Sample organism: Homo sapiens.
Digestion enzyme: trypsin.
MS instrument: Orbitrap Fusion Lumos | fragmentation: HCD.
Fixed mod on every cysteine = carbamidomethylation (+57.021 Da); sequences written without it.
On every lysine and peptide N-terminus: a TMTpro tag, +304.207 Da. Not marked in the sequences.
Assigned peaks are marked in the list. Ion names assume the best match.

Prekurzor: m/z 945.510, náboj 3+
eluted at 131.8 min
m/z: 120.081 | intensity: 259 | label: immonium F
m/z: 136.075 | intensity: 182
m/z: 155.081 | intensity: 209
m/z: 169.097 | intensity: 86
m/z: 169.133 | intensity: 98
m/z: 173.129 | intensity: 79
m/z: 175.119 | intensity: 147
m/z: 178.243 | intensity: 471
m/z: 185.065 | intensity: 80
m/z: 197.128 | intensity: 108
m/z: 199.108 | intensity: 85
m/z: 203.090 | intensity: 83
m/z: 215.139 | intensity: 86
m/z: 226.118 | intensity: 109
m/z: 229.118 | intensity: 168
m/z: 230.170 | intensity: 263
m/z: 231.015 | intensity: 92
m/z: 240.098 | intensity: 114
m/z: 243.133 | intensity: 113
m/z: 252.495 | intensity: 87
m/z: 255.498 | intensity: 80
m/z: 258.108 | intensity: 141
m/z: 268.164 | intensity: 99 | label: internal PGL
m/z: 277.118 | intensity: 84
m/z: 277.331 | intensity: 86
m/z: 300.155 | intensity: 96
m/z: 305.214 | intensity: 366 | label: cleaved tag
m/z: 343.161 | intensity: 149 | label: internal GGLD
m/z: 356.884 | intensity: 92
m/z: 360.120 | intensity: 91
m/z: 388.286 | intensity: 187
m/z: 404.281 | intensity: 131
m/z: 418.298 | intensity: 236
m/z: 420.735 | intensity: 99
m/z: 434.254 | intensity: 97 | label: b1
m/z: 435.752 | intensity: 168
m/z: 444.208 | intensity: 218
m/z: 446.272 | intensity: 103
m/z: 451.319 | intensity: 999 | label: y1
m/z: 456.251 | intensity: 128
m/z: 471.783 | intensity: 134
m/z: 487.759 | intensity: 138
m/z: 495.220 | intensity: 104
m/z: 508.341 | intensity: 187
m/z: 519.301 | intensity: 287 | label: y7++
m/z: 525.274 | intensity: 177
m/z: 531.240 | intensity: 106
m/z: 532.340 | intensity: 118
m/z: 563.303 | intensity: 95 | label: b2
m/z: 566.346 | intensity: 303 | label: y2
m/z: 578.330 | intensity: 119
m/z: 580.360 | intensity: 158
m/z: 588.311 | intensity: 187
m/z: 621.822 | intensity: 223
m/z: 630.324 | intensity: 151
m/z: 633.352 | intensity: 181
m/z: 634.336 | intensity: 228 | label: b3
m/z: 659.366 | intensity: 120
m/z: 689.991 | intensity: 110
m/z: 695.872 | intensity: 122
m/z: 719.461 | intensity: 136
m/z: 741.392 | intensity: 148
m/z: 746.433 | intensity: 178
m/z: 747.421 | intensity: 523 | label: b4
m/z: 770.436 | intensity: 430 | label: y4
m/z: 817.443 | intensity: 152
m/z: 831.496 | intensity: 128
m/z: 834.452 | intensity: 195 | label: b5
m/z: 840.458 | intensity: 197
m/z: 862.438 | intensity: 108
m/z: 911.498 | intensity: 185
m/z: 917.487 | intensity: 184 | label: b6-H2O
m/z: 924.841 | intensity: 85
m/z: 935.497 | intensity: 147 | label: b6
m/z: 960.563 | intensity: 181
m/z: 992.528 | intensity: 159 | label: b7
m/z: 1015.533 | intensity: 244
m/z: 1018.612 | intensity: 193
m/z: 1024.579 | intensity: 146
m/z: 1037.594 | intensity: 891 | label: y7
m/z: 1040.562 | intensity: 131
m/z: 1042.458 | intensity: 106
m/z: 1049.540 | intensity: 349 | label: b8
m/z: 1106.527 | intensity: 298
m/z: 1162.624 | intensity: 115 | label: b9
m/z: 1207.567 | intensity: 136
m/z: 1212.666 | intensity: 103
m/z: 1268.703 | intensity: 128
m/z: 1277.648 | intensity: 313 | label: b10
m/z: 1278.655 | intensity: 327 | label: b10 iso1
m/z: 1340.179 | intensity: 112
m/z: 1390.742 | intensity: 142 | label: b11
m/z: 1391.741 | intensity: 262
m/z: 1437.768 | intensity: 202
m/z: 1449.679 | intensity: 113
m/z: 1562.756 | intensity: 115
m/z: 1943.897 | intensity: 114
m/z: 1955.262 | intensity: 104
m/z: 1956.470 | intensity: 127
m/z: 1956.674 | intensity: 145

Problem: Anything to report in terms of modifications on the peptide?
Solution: Yes. Modification(s): oxidation on M14.

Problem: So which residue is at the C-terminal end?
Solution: Lysine, i.e. K.

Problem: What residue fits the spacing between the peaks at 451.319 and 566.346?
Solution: Spacing 115.027 -> aspartate (D), residue mass 115.027.

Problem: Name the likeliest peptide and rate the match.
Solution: EEALSTGGLDLIFM(ox)PGLGFDK
Assignment confidence: secure, 99%

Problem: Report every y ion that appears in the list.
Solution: y1, y2, y4 and y7.

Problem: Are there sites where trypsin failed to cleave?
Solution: It has none.

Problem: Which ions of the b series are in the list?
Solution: b1, b2, b3, b4, b5, b6, b7, b8, b9, b10 and b11.

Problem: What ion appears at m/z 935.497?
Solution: The peak at m/z 935.497 comes from b6, that is, the first 6 residues (EEALST), charge 1+.